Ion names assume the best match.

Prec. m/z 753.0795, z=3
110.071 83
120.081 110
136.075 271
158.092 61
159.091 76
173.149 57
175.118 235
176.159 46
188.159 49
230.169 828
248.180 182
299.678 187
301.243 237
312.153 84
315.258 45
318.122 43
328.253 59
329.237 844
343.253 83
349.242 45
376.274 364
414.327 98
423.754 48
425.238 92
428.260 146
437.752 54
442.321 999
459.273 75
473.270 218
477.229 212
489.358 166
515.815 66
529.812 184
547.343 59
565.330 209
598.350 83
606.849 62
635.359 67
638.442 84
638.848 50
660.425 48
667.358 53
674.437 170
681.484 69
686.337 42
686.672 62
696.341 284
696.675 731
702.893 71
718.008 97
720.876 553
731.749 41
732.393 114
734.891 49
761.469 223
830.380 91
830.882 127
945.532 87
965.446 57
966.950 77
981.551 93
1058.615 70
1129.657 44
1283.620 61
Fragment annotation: 136.075 = Imm-Y; 230.169 = tag ion; 299.678 = b3²⁺; 376.274 = y1; 437.752 = b5²⁺; 473.270 = b6²⁺; 489.358 = y2; 529.812 = b7²⁺; 565.330 = b8²⁺; 598.350 = b3; 638.848 = b9²⁺; 667.358 = b10²⁺; 674.437 = y4; 731.749 = precursor-CH4SO³⁺; 761.469 = y5; 945.532 = b6; 981.551 = y7; 1058.615 = b7; 1129.657 = b8
Best match: (tmt)-RPDLYALAM(ox)GYSGQLK(tmt) (99%)
Modified residues: a TMT 6/10/11-plex tag on the N-terminus, oxidation on M9 and a TMT 6/10/11-plex tag on K16; Chemical formula: C96[13C]8H167N23[15N]2O28S; Precursor error: -7.8 ppm; Matched intensity: 33%; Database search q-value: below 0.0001; Protein match: THO complex subunit 2 (Thoc2, B1AZI6); Position in protein: 1159-1174; Protein's organism: Mus musculus; Precursor neutral mass: 2256.217 Da

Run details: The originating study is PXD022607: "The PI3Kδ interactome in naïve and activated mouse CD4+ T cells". The sample comes from Mus musculus. The sample: material: CD4+ T cell blasts; extract: streptavidin affinity purification; mixed: p110δ-AviTag vs control pull-down, unstimulated vs TCR-stimulated. The protein sample was treated with trypsin for digestion. Data were collected with HCD fragmentation on Q Exactive Plus.